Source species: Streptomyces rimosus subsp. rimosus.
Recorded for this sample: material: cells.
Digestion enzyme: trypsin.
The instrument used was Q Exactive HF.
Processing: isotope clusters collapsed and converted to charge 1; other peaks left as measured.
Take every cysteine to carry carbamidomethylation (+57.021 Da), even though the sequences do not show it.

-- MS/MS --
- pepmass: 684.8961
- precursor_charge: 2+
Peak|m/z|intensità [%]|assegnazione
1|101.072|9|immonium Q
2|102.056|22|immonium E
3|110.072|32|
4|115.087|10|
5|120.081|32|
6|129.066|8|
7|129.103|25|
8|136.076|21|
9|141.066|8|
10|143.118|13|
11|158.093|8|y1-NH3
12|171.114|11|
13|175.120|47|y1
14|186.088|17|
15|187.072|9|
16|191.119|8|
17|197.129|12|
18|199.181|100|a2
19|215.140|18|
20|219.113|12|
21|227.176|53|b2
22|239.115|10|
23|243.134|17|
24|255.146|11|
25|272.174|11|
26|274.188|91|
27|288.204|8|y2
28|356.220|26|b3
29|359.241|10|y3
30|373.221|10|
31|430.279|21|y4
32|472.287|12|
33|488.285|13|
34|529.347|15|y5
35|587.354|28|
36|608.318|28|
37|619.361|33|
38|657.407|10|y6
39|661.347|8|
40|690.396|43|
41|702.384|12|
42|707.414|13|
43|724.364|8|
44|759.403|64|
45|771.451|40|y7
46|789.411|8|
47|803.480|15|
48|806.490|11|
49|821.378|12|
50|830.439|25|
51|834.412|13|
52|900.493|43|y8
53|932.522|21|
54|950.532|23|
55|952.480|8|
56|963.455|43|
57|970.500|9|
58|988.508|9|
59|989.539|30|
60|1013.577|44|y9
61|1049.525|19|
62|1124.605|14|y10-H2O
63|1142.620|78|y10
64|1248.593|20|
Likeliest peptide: IIELENQVAALR
ID confidence: 99%
Close rivals: -
Molecular formula: C60H105N17O19
Calculated monoisotopic mass: 1367.7773 Da
Share of listed intensity explained: 37%
Cleavages seen: 10 of 11
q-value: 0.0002
Protein: Heat shock protein HspR (hspR2, A0ABY3Z4Y1)
Location: 85-96
Protein's organism: Streptomyces rimosus
Observed mass: 1367.778 Da